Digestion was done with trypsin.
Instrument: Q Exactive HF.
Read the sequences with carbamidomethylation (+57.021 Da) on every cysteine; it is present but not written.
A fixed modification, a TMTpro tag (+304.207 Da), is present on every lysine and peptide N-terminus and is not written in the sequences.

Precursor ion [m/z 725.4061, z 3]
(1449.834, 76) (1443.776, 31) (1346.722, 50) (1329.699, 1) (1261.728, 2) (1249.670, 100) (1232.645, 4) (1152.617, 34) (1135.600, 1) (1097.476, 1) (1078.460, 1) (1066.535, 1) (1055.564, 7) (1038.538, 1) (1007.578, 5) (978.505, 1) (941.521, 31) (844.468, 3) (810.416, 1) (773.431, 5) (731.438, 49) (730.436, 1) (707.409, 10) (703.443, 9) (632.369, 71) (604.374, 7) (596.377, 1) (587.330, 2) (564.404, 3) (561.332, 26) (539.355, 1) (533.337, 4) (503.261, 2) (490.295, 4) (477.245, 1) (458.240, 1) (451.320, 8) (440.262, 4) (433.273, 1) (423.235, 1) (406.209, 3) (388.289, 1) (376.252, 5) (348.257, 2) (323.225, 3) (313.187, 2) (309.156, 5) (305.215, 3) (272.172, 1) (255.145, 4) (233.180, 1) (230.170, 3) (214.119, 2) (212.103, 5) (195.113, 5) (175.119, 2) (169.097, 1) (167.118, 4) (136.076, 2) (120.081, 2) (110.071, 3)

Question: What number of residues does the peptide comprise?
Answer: Residues: 20.

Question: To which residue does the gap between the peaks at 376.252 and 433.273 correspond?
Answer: For a gap of 57.021, the match is glycine (G), with residue mass 57.021.

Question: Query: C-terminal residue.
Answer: R, arginine.

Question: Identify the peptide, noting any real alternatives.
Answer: {"AGGAAVPPPPNPAVSFPAPR": "99%"}

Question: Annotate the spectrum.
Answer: 1249.670 (y12), 632.369 (b5), 1346.722 (y13), 731.438 (b6), 1152.617 (y11), 1443.776 (y14), 941.521 (y9), 561.332 (b4), 703.443 (a6), 1055.564 (y10), 604.374 (a5), 195.113 (int(PP)), 212.103 (int(PN)), 773.431 (y7), 309.156 (int(PPN)), 376.252 (b1), 440.262 (y4), 167.118 (int(PP-CO)), 490.295 (b3), 1232.645 (y12-NH3), 533.337 (a4), 255.145 (y2-NH3), 844.468 (y8), 305.215 (cleaved tag), 406.209 (int(PPPN)), 120.081 (imm(F)), 587.330 (y5), 503.261 (int(PPPPN)), 175.119 (y1), 348.257 (a1), 169.097 (int(PA)), 1038.538 (y10-NH3), 1329.699 (y13-NH3), 433.273 (b2), 272.172 (y2), 1135.600 (y11-NH3), 477.245 (int(PPNPA)), 423.235 (y4-NH3)